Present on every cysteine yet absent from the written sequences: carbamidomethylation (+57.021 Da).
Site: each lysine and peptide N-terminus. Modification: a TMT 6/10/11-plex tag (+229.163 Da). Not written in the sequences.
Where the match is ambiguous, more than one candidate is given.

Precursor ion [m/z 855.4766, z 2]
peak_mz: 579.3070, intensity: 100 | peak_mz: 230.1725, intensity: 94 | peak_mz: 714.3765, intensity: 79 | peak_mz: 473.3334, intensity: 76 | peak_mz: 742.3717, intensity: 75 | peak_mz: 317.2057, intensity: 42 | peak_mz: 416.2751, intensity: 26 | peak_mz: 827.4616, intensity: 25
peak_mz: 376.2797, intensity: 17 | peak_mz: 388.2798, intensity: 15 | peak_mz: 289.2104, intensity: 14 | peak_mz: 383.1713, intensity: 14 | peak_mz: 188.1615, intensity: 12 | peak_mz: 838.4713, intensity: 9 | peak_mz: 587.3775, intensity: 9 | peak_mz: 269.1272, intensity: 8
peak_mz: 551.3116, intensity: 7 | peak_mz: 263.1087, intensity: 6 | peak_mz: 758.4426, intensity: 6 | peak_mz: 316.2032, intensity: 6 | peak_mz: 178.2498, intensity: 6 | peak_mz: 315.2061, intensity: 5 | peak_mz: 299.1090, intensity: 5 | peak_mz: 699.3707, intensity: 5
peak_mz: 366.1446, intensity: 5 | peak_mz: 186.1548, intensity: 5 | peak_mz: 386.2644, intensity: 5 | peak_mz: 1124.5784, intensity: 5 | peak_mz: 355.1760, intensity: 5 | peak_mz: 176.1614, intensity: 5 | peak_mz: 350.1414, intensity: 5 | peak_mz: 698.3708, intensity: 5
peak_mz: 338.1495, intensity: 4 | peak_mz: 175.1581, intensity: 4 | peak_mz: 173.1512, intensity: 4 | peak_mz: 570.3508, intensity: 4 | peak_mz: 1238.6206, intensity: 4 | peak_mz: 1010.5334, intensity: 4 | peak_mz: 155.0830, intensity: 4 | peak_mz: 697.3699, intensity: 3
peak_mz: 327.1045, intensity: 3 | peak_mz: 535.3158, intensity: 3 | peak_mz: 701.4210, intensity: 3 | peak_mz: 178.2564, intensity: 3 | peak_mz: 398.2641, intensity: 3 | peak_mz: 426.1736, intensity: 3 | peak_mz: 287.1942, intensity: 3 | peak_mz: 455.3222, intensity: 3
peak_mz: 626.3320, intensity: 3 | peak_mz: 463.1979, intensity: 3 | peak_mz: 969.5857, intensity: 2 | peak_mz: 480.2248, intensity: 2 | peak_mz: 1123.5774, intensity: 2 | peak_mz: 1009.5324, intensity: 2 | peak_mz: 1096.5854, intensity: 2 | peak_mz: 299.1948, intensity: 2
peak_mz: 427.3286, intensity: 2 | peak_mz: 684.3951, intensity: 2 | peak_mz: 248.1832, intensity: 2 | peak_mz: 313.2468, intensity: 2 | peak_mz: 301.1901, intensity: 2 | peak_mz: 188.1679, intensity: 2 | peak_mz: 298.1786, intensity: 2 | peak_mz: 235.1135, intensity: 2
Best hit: SVM(diox)YIPGNNPK
Estimated confidence: good, 90%
Other contenders: none close
PTMs: dioxidation on M3
Protein match: Citryl-CoA lyase (Dhaf_3086, B8G048)
Organism: Desulfitobacterium hafniense
Precursor neutral mass: 1708.939 Da
Peak identities: 376.28 (y1 +K) | 473.33 (y2 +P) | 587.38 (y3 +N) | 701.42 (y4 +N) | 758.44 (y5 +G) | 317.21 (b1 +S) | 416.28 (b2 +V) | 579.31 (b3 +M(diox)) | 742.37 (b4 +Y) | 1009.53 (b7 +IPG) | 1123.58 (b8 +N) | 455.32 (y2-H2O) | 570.35 (y3-NH3) | 684.40 (y4-NH3) | 838.47 (y6-NH3) | 398.26 (b2-H2O) | 289.21 (a1) | 388.28 (a2) | 551.31 (a3) | 714.38 (a4) | 155.08 (internal PG) | 235.11 (internal VM(diox)-CO) | 263.11 (internal VM(diox)) | 269.13 (internal PGN) | 299.11 (internal M(diox)Y-CO) | 327.10 (internal M(diox)Y) | 383.17 (internal PGNN) | 426.17 (internal VM(diox)Y) | 480.22 (internal PGNNP) | 230.17 (intact tag)

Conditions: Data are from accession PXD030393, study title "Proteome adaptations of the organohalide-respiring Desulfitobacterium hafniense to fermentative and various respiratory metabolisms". This one is from Desulfitobacterium hafniense DCB-2. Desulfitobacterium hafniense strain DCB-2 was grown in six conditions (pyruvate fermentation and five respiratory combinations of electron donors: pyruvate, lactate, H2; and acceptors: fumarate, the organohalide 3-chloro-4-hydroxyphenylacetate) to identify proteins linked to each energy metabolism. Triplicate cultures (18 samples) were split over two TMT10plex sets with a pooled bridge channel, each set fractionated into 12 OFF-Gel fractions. Protease for the digest: trypsin. Instrument: Orbitrap Fusion Lumos, HCD.